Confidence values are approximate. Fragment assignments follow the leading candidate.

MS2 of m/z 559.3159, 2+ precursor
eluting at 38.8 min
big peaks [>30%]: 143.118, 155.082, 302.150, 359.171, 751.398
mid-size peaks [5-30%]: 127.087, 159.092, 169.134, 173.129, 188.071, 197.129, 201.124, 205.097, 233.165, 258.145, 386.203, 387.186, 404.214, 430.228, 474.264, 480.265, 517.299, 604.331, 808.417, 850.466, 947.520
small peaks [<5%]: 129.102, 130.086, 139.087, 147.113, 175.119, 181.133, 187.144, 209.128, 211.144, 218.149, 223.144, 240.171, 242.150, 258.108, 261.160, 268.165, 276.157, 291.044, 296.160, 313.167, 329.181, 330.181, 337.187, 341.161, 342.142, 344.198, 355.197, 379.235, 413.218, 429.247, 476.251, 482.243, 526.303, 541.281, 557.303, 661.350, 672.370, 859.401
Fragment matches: none
Match: unidentified

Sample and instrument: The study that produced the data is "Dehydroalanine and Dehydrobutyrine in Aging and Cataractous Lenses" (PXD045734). The sample under study is from Homo sapiens. Digestion enzyme: trypsin. Mass spectrometer Q Exactive, fragmentation HCD.